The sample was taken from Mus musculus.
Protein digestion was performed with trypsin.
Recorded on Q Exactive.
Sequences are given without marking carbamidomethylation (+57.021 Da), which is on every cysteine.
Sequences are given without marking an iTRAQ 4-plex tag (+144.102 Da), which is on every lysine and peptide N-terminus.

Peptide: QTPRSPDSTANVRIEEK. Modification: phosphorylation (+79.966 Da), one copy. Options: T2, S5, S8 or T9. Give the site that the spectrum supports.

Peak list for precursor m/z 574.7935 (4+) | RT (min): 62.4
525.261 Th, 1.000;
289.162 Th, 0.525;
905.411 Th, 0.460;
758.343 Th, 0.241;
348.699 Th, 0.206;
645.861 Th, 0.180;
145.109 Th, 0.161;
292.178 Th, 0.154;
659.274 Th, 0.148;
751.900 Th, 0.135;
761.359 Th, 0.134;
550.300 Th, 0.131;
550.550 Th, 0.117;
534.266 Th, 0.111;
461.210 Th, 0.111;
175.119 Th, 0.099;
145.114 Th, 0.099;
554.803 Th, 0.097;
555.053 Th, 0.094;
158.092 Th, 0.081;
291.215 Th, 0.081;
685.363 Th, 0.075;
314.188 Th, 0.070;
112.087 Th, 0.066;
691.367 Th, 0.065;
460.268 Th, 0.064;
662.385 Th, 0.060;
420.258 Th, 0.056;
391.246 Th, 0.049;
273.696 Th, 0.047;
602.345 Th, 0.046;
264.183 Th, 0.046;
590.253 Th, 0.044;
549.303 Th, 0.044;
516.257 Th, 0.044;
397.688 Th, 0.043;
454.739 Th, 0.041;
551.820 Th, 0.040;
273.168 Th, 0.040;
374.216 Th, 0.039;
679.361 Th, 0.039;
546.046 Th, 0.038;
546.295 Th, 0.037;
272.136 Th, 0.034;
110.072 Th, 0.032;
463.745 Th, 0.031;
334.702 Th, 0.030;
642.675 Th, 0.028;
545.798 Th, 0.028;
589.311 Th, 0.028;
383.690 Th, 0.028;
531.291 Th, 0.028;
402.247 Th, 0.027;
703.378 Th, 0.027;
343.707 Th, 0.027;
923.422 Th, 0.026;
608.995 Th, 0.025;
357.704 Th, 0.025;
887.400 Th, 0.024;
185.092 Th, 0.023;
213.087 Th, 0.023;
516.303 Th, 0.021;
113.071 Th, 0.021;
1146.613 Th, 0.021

The modification is assigned to S5: QTPRS[+79.9663]PDSTANVRIEEK. Localization to S5 is in line with b4++ at 314.188 and b2 at 374.216; localization to T2 is not. b5++ at 397.688, y10++ at 645.861 and y12++ at 751.900 can be matched with the modification on S5, but not with it on S8. A fit to y9++ at 602.345, y10++ at 645.861 and y12++ at 751.900 is obtained with S5 and not with T9.

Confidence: firm, 99%
Annotation: 112.087 (imm(R-NH3)) | 145.109 (cleaved tag) | 273.168 (b1) | 291.215 (y1) | 314.188 (b4++) | 348.699 (b5-H3PO4++) | 374.216 (b2) | 397.688 (b5++) | 402.247 (y2-H2O) | 420.258 (y2) | 454.739 (b7-H3PO4++) | 516.303 (y7++) | 531.291 (y3-H2O) | 549.303 (y3) | 550.300 (parent-H3PO4++++) | 550.550 (parent-H3PO4++++ M+1) | 551.820 (y8++) | 602.345 (y9++) | 645.861 (y10++) | 662.385 (y4) | 703.378 (y11++) | 751.900 (y12++)